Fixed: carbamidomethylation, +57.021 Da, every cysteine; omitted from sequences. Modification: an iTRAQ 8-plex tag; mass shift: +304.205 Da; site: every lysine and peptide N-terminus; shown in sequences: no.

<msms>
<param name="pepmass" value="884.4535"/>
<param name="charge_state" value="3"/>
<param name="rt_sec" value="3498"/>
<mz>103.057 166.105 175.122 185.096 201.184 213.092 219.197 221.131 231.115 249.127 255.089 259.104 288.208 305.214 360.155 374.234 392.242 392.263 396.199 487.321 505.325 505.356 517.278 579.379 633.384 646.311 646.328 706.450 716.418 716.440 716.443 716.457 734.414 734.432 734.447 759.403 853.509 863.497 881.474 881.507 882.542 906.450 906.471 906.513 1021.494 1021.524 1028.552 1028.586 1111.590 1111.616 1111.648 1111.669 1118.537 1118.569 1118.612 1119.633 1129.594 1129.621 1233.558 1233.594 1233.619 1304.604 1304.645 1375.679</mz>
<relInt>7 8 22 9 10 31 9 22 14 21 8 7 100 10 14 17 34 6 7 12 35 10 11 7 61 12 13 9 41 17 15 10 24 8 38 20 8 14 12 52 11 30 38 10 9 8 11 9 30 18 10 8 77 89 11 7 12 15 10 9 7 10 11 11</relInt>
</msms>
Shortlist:
1) SIQTFFTFAADPDFLENDIR (99%)
Share of listed intensity explained: 51%; Bond coverage: 17 of 19; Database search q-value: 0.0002; Observed mass: 2650.339 Da
Identified fragments: 175.122 is y1, 288.208 is y2, 305.214 is whole tag, 360.155 is internal PDF, 392.242 is b1, 487.321 is b2-H2O, 505.325 is b2, 517.278 is y4, 633.384 is b3, 646.311 is y5, 716.418 is b4-H2O, 734.432 is b4, 759.403 is y6, 853.509 is a5, 863.497 is b5-H2O, 881.507 is b5, 906.471 is y7, 1021.494 is y8, 1028.586 is b6, 1111.616 is b7-H2O, 1118.537 is y9, 1129.621 is b7, 1233.558 is y10, 1304.604 is y11

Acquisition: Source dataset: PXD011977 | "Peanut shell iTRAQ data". The sample derives from Arachis hypogaea. Conditions of this sample: run type: fraction series; material: shell; extract: high-pH reversed-phase peptide fraction; itraq channels: mixed treatment conditions. The digesting enzyme was trypsin. Which instrument? TripleTOF 5600.